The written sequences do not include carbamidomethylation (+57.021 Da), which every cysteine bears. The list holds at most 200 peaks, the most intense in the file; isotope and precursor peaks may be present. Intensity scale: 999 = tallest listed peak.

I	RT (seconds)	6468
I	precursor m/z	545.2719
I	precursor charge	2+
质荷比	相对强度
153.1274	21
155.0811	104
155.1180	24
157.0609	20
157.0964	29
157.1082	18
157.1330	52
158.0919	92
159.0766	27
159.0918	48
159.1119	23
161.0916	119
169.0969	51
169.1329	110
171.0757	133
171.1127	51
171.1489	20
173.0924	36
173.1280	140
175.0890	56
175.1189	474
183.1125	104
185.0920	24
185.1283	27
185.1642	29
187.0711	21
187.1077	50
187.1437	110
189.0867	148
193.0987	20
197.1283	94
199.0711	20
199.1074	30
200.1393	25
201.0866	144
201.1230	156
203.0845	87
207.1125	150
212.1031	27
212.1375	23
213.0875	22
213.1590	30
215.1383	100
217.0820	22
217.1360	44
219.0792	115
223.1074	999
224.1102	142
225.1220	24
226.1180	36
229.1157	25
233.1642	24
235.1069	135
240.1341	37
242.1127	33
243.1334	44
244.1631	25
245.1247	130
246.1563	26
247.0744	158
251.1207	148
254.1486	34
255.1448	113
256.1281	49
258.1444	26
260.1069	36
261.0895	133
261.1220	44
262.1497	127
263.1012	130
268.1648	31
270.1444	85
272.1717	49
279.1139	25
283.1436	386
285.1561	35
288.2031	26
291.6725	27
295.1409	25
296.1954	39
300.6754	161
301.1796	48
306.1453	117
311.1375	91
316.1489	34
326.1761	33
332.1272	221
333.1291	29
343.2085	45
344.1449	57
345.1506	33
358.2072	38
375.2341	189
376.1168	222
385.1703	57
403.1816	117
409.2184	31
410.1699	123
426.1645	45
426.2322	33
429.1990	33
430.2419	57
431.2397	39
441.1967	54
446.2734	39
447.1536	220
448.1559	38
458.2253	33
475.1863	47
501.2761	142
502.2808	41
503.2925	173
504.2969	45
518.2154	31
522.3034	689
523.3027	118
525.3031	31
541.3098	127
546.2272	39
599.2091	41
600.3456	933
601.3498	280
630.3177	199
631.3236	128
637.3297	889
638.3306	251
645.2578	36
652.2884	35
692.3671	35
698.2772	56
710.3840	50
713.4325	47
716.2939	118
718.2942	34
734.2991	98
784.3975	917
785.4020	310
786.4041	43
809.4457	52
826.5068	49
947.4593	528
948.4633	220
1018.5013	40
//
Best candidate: AAYFDFLSR
Chance of being right: 0.99
Alternative assignments: none in contention
Mods: none | Chemical formula: C52H72N12O14 | Bond coverage: 8 of 8 | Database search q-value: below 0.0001 | From protein: DNA mismatch repair protein MutL (mutL, Q5LN50) | Species: Ruegeria pomeroyi | Observed mass: 1088.529 Da | Order taken from the database: none
Peak assignments: 157.1082 = y(1)-H2O; 158.0919 = y(1)-NH3; 175.1189 = y(1); 245.1247 = y(2)-NH3; 262.1497 = y(2); 306.1453 = b(3); 358.2072 = y(3)-NH3; 375.2341 = y(3); 410.1699 = FDF internal; 426.1645 = YFD internal; 522.3034 = y(4); 523.3027 = y(4) isotope; 637.3297 = y(5); 638.3306 = y(5) isotope; 784.3975 = y(6); 785.4020 = y(6) isotope; 786.4041 = y(6) 2nd isotope; 947.4593 = y(7); 948.4633 = y(7) isotope; 1018.5013 = y(8)

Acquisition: Species listed for the study: Alteromonas macleodii and Ruegeria pomeroyi DSS-3. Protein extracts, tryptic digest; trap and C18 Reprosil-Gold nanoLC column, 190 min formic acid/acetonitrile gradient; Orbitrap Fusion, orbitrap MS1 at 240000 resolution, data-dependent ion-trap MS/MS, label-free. Recorded for this sample: strain: DSS-3; material: cells; medium: acetate. The proteins had been digested by trypsin. The instrument used was Orbitrap Fusion.